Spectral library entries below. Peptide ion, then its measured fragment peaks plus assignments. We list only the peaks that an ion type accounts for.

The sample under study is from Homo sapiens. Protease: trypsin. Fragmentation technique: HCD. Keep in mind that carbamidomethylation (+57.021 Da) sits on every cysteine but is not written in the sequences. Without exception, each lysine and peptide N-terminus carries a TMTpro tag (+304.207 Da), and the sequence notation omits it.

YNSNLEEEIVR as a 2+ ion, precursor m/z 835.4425
mass=112.087, height=8 immonium R-NH3
mass=136.075, height=10 immonium Y
mass=158.092, height=14 y1-NH3
mass=175.118, height=100 y1
mass=257.160, height=20 y2-NH3
mass=274.187, height=10 y2
mass=305.215, height=36 intact tag
mass=378.702, height=8 y6-H2O^2
mass=387.270, height=31 y3
mass=440.284, height=12 a1
mass=468.279, height=27 b1
mass=492.756, height=13 y8-NH3^2
mass=516.312, height=24 y4
mass=582.319, height=10 b2
mass=645.356, height=24 y5
mass=669.352, height=8 b3
mass=783.396, height=25 b4
mass=896.482, height=10 b5
mass=1025.527, height=8 b6
mass=1154.563, height=8 b7
mass=1155.567, height=12 b7 13C
mass=1202.600, height=9 y10
mass=1283.612, height=7 b8
Probability: 99%

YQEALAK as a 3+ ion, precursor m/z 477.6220
mass=136.075, height=3 immonium Y
mass=157.133, height=12 internal-AL-CO
mass=173.092, height=2 internal-EA-CO
mass=185.128, height=5 internal-AL
mass=201.087, height=2 internal-EA
mass=240.098, height=1 internal-QE-H2O
mass=258.108, height=3 internal-QE
mass=261.683, height=1 y2^2
mass=305.215, height=12 intact tag
mass=434.293, height=1 y1-NH3
mass=440.284, height=11 a1
mass=451.321, height=66 y1
mass=468.278, height=66 b1
mass=504.345, height=1 y2-H2O
mass=522.357, height=96 y2
mass=568.343, height=5 a2
mass=596.336, height=63 b2
mass=635.441, height=26 y3
mass=697.384, height=14 a3
mass=706.478, height=4 y4
mass=708.354, height=4 b3-NH3
mass=725.379, height=100 b3
mass=768.420, height=10 a4
mass=778.405, height=1 b4-H2O
mass=779.389, height=3 b4-NH3
mass=796.415, height=55 b4
mass=909.502, height=2 b5
Probability: 99%

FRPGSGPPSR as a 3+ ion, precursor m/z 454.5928
mass=112.087, height=19 immonium R-NH3
mass=120.081, height=21 immonium F
mass=155.082, height=11 internal-PG
mass=157.108, height=7 y1-H2O
mass=158.092, height=13 y1-NH3
mass=175.119, height=63 y1
mass=228.632, height=6 y4^2
mass=242.113, height=3 internal-PGS
mass=262.152, height=5 y2
mass=299.133, height=4 internal-PGSG
mass=304.697, height=11 b2^2
mass=305.216, height=7 intact tag
mass=342.178, height=10 y3-NH3
mass=344.709, height=5 b3-NH3^2
mass=359.204, height=9 y3
mass=377.695, height=11 y8^2
mass=424.289, height=5 a1
mass=439.229, height=10 y4-NH3
mass=447.235, height=7 y9-NH3^2
mass=448.591, height=4 precursor-H2O^3
mass=452.285, height=16 b1
mass=456.256, height=19 y4
mass=502.286, height=8 b7^2
mass=513.277, height=16 y5
mass=550.811, height=4 b8^2
mass=591.360, height=18 b2-NH3
mass=600.315, height=43 y6
mass=657.330, height=18 y7
mass=736.372, height=9 y8-H2O
mass=737.361, height=11 y8-NH3
mass=754.383, height=100 y8
mass=893.460, height=14 y9-NH3
mass=906.515, height=3 b6
Probability: 99%

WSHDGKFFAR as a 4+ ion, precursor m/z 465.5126
mass=110.071, height=100 immonium H
mass=112.087, height=2 immonium R-NH3
mass=120.081, height=12 immonium F
mass=158.092, height=3 y1-NH3
mass=159.092, height=13 immonium W
mass=175.119, height=18 y1
mass=197.103, height=4 internal-SH-CO
mass=207.088, height=1 internal-SH-H2O
mass=225.098, height=5 internal-SH
mass=229.130, height=4 y2-NH3
mass=246.156, height=4 y2
mass=253.093, height=5 internal-HD
mass=305.216, height=10 intact tag
mass=340.125, height=2 internal-SHD
mass=349.192, height=3 b3-H2O^2
mass=358.198, height=4 b3^2
mass=376.199, height=1 y3-NH3
mass=393.225, height=5 y3
mass=406.704, height=1 b4-H2O^2
mass=415.710, height=7 b4^2
mass=427.907, height=5 y8^3
mass=440.584, height=5 b6^3
mass=444.224, height=1 b5^2
mass=463.301, height=10 a1
mass=489.605, height=2 b7^3
mass=491.296, height=19 b1
mass=515.313, height=19 y6^2
mass=540.292, height=8 y4
mass=550.331, height=5 a2
mass=560.317, height=11 b2-H2O
mass=572.827, height=23 y7^2
mass=578.328, height=31 b2
mass=605.360, height=3 internal-DGK
mass=637.400, height=1 internal-GKF
mass=641.353, height=4 y8^2
mass=684.872, height=9 y9^2
mass=752.427, height=2 internal-DGKF
mass=830.417, height=1 b4
Probability: 99%